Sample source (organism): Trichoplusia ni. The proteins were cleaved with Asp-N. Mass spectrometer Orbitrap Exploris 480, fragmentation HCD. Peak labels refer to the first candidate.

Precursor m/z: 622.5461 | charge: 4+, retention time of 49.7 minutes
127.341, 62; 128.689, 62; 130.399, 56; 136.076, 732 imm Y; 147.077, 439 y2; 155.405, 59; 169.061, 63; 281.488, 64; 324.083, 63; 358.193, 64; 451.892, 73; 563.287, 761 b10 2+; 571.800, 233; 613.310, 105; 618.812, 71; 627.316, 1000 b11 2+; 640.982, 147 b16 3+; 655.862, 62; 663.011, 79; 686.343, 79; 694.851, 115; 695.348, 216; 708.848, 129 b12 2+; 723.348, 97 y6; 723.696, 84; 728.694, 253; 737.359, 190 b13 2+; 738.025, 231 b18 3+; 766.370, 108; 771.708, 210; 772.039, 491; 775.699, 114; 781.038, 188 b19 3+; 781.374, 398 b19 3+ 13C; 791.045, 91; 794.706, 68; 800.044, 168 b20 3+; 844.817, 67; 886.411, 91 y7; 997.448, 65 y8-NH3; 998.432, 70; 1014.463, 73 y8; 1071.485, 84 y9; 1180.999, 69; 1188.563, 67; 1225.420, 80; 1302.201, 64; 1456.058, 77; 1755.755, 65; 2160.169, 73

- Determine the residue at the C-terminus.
  Alanine, written A.

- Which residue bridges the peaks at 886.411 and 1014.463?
  The two peaks differ by 128.052; this matches glutamine (Q), residue mass 128.059.

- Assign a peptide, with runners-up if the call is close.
  DRGVERPVTDQYGQYRYQEGA
Posterior probability: 99%
Close rivals: none in contention

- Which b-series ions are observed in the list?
  b10, b11, b12, b13, b16, b18, b19 and b20.

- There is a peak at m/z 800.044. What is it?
  Identity of m/z 800.044: b20 3+ - the first 20 residues (DRGVERPVTDQYGQYRYQEG), charge 3+.

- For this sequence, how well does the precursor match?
  The theoretical m/z is 622.5466, which gives an error of -0.9 ppm.

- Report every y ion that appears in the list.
  y2, y6, y7, y8 and y9.